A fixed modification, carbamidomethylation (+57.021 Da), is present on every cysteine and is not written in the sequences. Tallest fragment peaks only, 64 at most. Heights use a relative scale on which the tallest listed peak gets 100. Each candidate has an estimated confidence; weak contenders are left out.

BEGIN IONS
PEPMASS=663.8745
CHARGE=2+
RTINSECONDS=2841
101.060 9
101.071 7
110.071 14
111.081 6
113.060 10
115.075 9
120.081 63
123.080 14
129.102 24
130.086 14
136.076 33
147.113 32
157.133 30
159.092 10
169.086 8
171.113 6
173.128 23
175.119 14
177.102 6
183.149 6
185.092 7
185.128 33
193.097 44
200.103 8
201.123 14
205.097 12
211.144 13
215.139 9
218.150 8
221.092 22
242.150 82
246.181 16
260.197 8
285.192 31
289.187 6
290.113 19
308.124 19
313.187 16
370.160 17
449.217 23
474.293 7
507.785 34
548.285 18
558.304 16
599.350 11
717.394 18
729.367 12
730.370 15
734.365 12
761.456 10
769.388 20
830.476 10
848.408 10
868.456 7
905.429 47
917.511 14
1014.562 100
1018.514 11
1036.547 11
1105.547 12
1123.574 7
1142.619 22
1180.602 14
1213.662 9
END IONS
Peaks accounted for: 147.113 [y1 +K] | 246.181 [y2 +V] | 474.293 [y4 +LD] | 717.394 [y6 +GW] | 830.476 [y7 +L] | 917.511 [y8 +S] | 1014.562 [y9 +P] | 507.785 [y9²⁺] | 1142.619 [y11 +GA] | 1213.662 [y12 +A] | 185.128 [b2 +LA] | 242.150 [b3 +G] | 313.187 [b4 +A] | 129.102 [y1-H2O] | 130.086 [y1-NH3] | 157.133 [a2] | 285.192 [a4] | 200.103 [int. AGA] | 159.092 [imm. W]
Call: LAGAPSLGWLDVK 99%
Elemental formula: C62H99N15O17
Share of listed intensity explained: 43%
Measured neutral mass: 1325.734 Da

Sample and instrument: Enzyme: trypsin. Which instrument and fragmentation? Orbitrap Exploris 480 and HCD.